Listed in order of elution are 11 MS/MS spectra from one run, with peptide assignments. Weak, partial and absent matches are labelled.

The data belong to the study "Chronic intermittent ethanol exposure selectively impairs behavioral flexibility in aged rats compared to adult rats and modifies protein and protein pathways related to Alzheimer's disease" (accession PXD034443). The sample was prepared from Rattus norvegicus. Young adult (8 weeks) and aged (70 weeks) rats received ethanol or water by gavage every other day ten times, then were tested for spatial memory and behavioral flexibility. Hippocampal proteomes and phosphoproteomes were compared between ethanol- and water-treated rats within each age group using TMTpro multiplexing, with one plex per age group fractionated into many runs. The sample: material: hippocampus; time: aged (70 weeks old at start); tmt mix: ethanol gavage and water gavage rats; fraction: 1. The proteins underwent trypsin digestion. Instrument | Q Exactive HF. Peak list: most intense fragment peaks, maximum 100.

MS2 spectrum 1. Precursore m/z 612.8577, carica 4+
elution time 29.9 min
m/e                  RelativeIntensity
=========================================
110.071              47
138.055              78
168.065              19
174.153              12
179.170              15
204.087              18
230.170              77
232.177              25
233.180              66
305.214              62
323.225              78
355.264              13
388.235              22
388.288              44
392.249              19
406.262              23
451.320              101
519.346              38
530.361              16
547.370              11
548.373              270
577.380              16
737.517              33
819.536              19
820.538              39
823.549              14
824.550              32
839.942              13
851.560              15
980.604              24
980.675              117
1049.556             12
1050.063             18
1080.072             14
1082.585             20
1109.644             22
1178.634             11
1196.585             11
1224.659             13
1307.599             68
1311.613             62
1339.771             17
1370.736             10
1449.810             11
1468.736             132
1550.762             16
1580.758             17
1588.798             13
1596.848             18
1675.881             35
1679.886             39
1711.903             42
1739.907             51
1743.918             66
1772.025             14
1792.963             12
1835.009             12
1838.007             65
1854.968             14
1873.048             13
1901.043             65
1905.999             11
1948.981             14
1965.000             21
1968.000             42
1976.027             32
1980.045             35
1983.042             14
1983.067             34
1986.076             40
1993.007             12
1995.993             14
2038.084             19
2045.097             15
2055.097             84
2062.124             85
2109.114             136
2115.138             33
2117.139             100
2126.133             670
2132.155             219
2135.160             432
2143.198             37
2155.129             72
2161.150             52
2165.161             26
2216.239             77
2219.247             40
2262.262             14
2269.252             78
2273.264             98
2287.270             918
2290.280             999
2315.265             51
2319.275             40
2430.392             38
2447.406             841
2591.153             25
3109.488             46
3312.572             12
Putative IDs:
1. [TMTpro]-K[TMTpro]NEEDEN[Deamidated]K[TMTpro]PK[TMTpro]	0.90
Error: +0.1 ppm
Cleavages seen: 7 of 9
Interpreted peaks: 548.373 is y2, 1468.736 is b7, 980.675 is y3, 451.320 is y1, 1901.043 is b8, 305.214 is whole tag, 1711.903 is y9, 737.517 is b1, 980.604 is b3, 1109.644 is b4, 1339.771 is y6, 530.361 is y2-18, 851.560 is b2, 1873.048 is a8

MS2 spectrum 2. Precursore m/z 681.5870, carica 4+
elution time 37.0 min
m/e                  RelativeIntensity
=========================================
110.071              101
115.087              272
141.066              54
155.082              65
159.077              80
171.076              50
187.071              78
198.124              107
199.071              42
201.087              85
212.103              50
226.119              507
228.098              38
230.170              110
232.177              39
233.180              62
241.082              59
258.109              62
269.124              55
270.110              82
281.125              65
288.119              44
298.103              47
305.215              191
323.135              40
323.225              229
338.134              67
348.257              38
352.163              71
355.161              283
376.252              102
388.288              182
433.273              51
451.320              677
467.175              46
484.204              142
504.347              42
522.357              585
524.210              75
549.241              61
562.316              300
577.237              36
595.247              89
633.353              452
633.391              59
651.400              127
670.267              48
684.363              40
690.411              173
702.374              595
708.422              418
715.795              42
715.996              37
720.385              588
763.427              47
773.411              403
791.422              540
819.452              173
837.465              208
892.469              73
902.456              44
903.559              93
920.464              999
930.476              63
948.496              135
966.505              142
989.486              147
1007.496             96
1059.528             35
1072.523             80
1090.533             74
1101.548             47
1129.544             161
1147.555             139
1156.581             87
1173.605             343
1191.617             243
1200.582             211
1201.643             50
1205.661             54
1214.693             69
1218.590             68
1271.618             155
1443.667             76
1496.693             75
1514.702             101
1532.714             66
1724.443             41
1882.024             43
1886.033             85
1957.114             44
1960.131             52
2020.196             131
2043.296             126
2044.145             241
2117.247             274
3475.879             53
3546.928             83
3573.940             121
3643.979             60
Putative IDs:
1. [TMTpro]-AGEASAEST[Dehydrated]GAADGAPQEEGEAK[TMTpro]	0.85
2. [TMTpro]-AGEASAES[Dehydrated]TGAADGAPQEEGEAK[TMTpro]	0.05
Too few site-determining ions to place the modification firmly.
Error: +0.4 ppm
Cleavages seen: 18 of 22
Interpreted peaks, taking the likeliest candidate: 920.464 is b7, 451.320 is y1, 702.374 is b5-18, 720.385 is b5, 522.357 is y2, 791.422 is b6, 226.119 is int. PQ, 633.353 is b4, 708.422 is y4, 773.411 is b6-18, 1173.605 is y8-18, 562.316 is b3, 355.161 is int. PQE, 1191.617 is y8, 1200.582 is b11-18, 837.465 is y5, 305.215 is whole tag, 819.452 is y5-18, 690.411 is y4-18, 1129.544 is b10-18, 1271.618 is b12-18, 989.486 is b8-18, 484.204 is int. PQEE, 966.505 is y6, 1147.555 is b10, 948.496 is y6-18, 651.400 is y3, 198.124 is int. PQ-28, 376.252 is b1, 1514.702 is b15-18, 1007.496 is b8, 201.087 is int. EA, 270.110 is int. EAS-18, 159.077 is int. AS, 1072.523 is b9-18, 187.071 is int. GE, 1443.667 is b14-18, 1090.533 is b9, 892.469 is a7, 1218.590 is b11, 1532.714 is b15, 258.109 is int. QE, 633.391 is y3-18, 141.066 is int. T[Dehydrated]G, 433.273 is b2, 171.076 is int. ST[Dehydrated], 212.103 is int. T[Dehydrated]GA, 670.267 is int. PQEEGE, 763.427 is a6, 288.119 is int. EAS, 902.456 is b7-18, 504.347 is y2-18, 228.098 is int. ST[Dehydrated]G, 348.257 is a1

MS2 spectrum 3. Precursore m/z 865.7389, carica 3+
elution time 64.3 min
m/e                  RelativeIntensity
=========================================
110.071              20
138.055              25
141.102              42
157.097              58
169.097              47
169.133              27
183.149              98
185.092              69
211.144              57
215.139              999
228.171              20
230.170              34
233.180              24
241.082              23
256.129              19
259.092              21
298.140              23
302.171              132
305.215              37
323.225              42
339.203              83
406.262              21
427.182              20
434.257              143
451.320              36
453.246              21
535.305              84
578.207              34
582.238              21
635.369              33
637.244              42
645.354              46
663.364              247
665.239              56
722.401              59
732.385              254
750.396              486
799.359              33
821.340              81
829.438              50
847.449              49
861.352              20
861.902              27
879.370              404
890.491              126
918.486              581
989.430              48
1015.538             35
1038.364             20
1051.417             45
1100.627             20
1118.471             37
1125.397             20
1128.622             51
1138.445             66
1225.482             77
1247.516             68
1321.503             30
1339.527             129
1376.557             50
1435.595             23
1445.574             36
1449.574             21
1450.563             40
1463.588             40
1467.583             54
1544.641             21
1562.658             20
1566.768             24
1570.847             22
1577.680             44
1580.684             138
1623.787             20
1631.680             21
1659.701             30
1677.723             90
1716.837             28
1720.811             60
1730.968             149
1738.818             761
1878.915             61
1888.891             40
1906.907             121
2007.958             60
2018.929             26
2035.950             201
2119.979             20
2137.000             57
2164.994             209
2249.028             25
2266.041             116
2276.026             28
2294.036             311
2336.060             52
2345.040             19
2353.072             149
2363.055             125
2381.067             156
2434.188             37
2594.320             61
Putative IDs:
1. [TMTpro]-ETQSPAPLQNSSGDPAEEESPV and a sodium ion in place of a proton (+21.982 Da), position not fixed by the fragments	0.90
Interpreted peaks: 215.139 is y2, 1738.818 is b14, 918.486 is b6, 750.396 is b4, 2294.036 is b19, 732.385 is b4-18, 663.364 is b3, 2164.994 is b18, 2035.950 is b17, 2381.067 is b20, 2353.072 is a20, 434.257 is b1, 302.171 is y3, 1339.527 is y13, 890.491 is a6, 2363.055 is b20-18, 1906.907 is b16, 2266.041 is a19, 183.149 is int. PL-28, 1677.723 is y16, 535.305 is b2, 339.203 is int. PLQ, 1225.482 is y12, 185.092 is int. SP, 1138.445 is y11, 1878.915 is a16, 2007.958 is a17, 1720.811 is b14-18, 722.401 is a4, 157.097 is int. SP-28, 211.144 is int. PL, 2137.000 is a18, 1467.583 is y14, 1128.622 is b8, 829.438 is b5-18, 847.449 is b5, 169.097 is int. PA, 645.354 is b3-18, 1051.417 is y10, 141.102 is int. PA-28, 1888.891 is b16-18, 1450.563 is y14-17, 305.215 is whole tag, 1015.538 is b7, 635.369 is a3, 1659.701 is y16-18, 2276.026 is b19-18, 2018.929 is b17-17, 298.140 is int. PAE, 241.082 is int. EE-18, 259.092 is int. EE, 1449.574 is y14-18, 406.262 is a1, 453.246 is int. PLQN, 1100.627 is a8, 427.182 is int. PAEE, 1562.658 is y15-18, 256.129 is int. SPA

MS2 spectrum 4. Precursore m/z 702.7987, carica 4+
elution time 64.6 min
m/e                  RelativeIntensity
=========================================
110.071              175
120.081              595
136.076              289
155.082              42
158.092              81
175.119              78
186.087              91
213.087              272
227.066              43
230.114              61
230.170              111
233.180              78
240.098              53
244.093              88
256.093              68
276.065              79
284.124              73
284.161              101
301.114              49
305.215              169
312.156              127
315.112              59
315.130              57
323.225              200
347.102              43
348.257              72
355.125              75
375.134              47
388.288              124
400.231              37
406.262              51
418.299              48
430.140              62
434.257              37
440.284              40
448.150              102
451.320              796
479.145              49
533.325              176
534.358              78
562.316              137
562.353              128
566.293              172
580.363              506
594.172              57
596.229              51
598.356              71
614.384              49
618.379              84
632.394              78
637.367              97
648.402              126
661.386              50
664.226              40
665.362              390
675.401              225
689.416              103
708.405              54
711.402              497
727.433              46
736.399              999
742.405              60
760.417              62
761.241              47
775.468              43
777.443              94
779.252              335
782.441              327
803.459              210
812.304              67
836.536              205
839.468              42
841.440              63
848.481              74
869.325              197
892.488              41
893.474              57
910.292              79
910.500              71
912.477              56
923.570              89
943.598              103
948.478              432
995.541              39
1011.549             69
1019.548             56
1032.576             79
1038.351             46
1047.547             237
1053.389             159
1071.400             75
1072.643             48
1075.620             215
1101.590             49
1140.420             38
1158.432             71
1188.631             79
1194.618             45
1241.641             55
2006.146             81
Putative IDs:
1. NADM[Oxidation]SEDMQQDAVDC[Carbamidomethyl]ATQAMEK[TMTpro]	0.99
Error: -0.8 ppm
Cleavages seen: 13 of 21
Interpreted peaks: 451.320 is y1, 580.363 is y2, 711.402 is y3, 779.252 is b7, 782.441 is y4, 305.215 is whole tag, 562.353 is y2-18, 448.150 is b4, 186.087 is b2, 158.092 is a2, 910.292 is b8, 910.500 is y5, 1011.549 is y6, 430.140 is b4-18, 893.474 is y5-17, 315.130 is int. QDA, 479.145 is int. DM[Oxidation]SE, 301.114 is b3, 375.134 is int. DMQ, 761.241 is b7-18, 1038.351 is b9, 347.102 is int. DC[Carbamidomethyl]A, 892.488 is y5-18, 664.226 is b6

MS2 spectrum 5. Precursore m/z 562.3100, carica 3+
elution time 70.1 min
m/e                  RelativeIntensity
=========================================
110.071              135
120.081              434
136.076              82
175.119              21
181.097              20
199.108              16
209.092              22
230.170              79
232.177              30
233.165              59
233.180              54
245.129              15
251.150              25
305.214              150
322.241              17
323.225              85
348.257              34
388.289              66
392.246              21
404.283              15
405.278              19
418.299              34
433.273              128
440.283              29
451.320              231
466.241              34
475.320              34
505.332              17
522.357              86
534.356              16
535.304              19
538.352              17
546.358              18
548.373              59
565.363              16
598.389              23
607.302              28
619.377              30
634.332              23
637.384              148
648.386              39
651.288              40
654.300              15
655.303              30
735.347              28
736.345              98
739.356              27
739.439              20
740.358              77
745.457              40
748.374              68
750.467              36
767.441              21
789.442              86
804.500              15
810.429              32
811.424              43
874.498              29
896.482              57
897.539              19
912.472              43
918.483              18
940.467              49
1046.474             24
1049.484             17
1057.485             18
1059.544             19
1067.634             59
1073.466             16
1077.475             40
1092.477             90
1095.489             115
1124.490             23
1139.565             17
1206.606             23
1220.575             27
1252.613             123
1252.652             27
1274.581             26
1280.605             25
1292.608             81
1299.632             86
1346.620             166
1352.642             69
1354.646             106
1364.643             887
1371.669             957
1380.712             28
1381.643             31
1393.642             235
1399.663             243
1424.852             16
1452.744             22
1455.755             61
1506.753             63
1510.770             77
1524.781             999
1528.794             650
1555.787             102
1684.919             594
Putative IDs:
1. [TMTpro]-QIQDEFFK[TMTpro] with a sodium ion in place of a proton (+21.982 Da) (unlocalised)	0.40
Interpreted peaks: 1684.919 is precursor, 120.081 is imm(F), 451.320 is y1, 305.214 is whole tag, 433.273 is b1, 789.442 is b4, 896.482 is y4, 940.467 is b5, 912.472 is a5, 745.457 is y3, 1252.652 is y7, 598.389 is y2, 405.278 is a1, 546.358 is b2, 1139.565 is y6

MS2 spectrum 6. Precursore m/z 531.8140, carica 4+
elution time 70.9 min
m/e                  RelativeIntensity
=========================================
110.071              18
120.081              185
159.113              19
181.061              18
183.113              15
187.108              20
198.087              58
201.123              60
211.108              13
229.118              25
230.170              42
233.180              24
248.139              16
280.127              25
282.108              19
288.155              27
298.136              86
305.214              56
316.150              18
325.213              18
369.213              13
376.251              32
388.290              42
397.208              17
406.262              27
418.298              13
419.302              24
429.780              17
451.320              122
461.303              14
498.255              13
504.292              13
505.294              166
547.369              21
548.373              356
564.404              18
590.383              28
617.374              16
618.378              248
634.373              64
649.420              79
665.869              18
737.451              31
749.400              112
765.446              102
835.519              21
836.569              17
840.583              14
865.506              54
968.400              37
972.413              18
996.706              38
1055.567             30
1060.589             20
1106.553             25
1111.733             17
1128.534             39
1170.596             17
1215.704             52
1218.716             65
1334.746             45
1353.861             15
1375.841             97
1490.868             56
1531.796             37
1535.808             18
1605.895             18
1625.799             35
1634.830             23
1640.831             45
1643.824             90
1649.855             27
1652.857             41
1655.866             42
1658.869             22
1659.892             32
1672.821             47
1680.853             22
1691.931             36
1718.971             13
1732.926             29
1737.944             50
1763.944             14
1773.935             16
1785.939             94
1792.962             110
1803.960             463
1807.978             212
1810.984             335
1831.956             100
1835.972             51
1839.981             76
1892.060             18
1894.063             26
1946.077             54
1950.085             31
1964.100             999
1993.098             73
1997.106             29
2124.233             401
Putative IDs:
1. [TMTpro]-TIDDLEDK[TMTpro]LK[TMTpro] with a sodium ion in place of a proton (+21.982 Da); the site is not settled	0.40
Interpreted peaks: 2124.233 is precursor, 451.320 is y1, 749.400 is b4, 1375.841 is y6, 634.373 is b3, 305.214 is whole tag, 1490.868 is y7, 1128.534 is b7, 996.706 is y3, 406.262 is b1, 564.404 is y2, 1605.895 is y8, 1718.971 is y9

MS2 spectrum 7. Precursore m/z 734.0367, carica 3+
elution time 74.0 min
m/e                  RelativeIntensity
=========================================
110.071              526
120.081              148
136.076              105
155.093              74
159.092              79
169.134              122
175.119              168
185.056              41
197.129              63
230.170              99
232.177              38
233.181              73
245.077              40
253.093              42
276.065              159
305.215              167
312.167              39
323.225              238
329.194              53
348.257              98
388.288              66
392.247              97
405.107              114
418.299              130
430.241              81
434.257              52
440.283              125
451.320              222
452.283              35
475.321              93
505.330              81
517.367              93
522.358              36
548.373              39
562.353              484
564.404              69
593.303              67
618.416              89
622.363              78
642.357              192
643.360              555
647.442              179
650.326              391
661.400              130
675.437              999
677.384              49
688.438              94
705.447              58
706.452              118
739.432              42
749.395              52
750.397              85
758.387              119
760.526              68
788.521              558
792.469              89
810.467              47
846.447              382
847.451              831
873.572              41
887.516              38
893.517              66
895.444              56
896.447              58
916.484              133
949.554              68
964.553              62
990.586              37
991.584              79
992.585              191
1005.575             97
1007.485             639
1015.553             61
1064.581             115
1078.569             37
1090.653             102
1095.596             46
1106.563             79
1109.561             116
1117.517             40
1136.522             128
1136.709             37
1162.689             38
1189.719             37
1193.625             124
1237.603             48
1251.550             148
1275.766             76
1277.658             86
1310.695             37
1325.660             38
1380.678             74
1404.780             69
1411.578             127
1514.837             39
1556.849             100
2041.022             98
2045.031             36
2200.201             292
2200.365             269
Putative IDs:
1. [TMTpro]-SLGLIC[Carbamidomethyl]DEC[Carbamidomethyl]PVGYTGPR at M+2	0.99
Cleavages seen: 12 of 16
Interpreted peaks: 675.437 is b4, 847.451 is y8 M+1, 788.521 is b5, 562.353 is b3, 650.326 is y6, 846.447 is y8, 647.442 is a4, 175.119 is y1, 305.215 is whole tag, 405.107 is int. C[Carbamidomethyl]DE, 136.076 is imm(Y), 392.247 is b1, 750.397 is y7 M+1, 505.330 is b2, 430.241 is y4, 760.526 is a5, 593.303 is y5, 329.194 is y3, 749.395 is y7, 1117.517 is y10-18, 312.167 is y3-17

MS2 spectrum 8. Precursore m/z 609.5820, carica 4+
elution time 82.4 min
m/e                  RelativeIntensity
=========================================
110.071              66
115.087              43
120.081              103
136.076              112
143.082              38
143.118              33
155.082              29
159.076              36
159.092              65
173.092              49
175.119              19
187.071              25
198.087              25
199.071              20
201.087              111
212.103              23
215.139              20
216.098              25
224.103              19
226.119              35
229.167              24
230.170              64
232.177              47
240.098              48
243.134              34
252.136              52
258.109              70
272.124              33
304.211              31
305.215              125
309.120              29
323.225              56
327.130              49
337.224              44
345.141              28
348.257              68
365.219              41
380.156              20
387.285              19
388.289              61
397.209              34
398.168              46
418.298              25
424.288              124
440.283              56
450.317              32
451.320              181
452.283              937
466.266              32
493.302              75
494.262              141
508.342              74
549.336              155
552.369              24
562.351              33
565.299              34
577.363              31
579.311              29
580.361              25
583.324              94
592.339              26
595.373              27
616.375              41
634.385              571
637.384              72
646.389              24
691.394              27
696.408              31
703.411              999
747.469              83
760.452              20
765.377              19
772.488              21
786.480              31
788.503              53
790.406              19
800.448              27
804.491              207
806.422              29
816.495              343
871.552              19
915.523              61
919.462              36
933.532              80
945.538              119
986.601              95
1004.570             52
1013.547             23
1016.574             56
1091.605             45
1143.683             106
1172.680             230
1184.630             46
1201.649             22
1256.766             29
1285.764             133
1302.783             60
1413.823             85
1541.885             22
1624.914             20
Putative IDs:
1. [TMTpro]-FPPGLEAAEQSAEGLGS[Dehydrated]GK[TMTpro]	0.80
Interpreted peaks: 703.411 is b4, 452.283 is b1, 634.385 is y4, 816.495 is b5, 804.491 is y6, 451.320 is y1, 549.336 is b2, 494.262 is int. PPGLE, 305.215 is whole tag, 424.288 is a1, 945.538 is b6, 201.087 is int. EA, 120.081 is imm(F), 747.469 is y5, 933.532 is y7, 508.342 is y2, 258.109 is int. EQ, 915.523 is y7-18, 1016.574 is b7, 788.503 is a5, 1004.570 is y8, 252.136 is int. PPG, 173.092 is int. EA-28, 327.130 is int. EQS-18, 240.098 is int. EQ-18, 1091.605 is y9, 115.087 is int. AA-28, 616.375 is y4-18, 365.219 is int. PPGL, 143.082 is int. AA, 159.076 is int. SA, 243.134 is int. LE, 397.209 is int. PGLE, 565.299 is int. PPGLEA, 272.124 is int. EAA, 577.363 is y3, 786.480 is y6-18, 155.082 is int. PG, 345.141 is int. EQS, 187.071 is int. EG, 216.098 is int. QS, 198.087 is int. QS-18, 646.389 is b3, 1201.649 is y10-18, 215.139 is int. LE-28

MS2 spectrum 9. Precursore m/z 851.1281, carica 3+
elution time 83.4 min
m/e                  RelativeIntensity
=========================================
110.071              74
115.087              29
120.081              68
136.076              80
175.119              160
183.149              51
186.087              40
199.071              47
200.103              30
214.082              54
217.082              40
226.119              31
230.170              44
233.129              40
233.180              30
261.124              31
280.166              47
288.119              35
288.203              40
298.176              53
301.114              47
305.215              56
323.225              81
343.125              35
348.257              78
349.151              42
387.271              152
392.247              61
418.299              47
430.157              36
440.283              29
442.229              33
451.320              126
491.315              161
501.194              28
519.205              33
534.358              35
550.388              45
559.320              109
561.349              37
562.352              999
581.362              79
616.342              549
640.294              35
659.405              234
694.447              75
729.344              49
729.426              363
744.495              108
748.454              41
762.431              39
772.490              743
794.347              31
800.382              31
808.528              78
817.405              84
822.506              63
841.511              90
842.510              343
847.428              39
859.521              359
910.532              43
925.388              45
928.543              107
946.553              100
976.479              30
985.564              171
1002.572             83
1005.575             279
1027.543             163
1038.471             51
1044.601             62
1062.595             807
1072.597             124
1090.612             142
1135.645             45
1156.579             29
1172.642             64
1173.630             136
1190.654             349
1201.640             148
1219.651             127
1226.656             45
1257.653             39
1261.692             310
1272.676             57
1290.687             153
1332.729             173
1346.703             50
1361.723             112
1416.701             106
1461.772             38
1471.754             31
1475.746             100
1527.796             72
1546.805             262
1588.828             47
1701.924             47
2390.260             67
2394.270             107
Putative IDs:
1. [TMTpro]-SVAPISSGSEAAQGYLIGGDVLR	0.99
Error: +0.4 ppm
Cleavages seen: 20 of 22
Termini: one end was not made by the enzyme
Interpreted peaks: 562.352 is b3, 1062.595 is y10, 772.490 is b5, 616.342 is y6, 729.426 is y7, 859.521 is b6, 1190.654 is y11, 842.510 is y8, 1261.692 is y12, 1005.575 is y9, 1546.805 is b14, 659.405 is b4, 1332.729 is y13, 985.564 is b8-18, 491.315 is b2, 175.119 is y1, 1290.687 is b11, 387.271 is y3, 1201.640 is b10-18, 1090.612 is b9, 1173.630 is y11-17, 1219.651 is b10, 1072.597 is b9-18, 1361.723 is b12, 559.320 is y5, 744.495 is a5, 928.543 is b7-18, 946.553 is b7, 841.511 is b6-18, 136.076 is imm(Y), 1172.642 is y11-18, 392.247 is b1, 1272.676 is b11-18, 305.215 is whole tag, 298.176 is int. PIS, 280.166 is y5^2, 199.071 is int. SE-18, 349.151 is int. QGY, 217.082 is int. SE, 186.087 is int. QG, 288.203 is y2, 1461.772 is y14, 534.358 is a3, 288.119 is int. SEA, 442.229 is int. PISSG, 200.103 is int. AQ

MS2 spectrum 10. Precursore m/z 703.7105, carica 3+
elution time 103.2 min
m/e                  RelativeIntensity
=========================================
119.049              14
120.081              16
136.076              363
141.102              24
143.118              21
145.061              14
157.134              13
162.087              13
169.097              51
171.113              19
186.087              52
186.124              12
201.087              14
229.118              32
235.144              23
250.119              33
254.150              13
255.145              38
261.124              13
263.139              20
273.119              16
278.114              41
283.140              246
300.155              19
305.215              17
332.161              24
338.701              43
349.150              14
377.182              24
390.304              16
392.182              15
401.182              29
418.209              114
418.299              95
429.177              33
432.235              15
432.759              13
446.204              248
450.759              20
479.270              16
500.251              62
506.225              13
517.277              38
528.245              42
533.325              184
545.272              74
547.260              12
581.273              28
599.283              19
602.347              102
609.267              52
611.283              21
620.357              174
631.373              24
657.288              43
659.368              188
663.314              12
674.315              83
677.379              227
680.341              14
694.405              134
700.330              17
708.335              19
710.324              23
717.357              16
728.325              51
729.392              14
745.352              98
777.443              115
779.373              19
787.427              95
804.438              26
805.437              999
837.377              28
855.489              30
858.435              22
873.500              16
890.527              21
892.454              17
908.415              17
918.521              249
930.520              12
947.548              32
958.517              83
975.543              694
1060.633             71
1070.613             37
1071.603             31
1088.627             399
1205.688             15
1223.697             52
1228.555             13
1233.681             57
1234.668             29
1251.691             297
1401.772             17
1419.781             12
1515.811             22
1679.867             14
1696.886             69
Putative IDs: unidentified

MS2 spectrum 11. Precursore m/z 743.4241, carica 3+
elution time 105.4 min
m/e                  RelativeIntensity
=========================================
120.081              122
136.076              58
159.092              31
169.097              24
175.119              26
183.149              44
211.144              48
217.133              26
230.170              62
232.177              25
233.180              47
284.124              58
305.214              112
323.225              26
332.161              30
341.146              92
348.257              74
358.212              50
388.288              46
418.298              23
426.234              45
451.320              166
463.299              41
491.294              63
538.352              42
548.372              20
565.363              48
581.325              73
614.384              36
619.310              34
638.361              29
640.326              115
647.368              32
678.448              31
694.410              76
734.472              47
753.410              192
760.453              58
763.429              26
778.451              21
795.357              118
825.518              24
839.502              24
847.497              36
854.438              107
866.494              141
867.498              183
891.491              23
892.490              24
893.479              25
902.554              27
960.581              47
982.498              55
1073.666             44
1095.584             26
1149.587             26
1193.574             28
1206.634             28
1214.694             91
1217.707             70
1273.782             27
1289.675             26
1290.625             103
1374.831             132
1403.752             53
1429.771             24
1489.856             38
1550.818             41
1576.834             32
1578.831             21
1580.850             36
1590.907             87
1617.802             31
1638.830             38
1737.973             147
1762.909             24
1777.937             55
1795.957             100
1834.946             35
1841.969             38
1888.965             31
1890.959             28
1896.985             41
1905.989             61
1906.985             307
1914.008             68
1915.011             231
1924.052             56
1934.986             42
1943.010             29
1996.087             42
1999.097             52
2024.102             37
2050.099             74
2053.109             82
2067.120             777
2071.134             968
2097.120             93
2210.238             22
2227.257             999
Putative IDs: no reliable match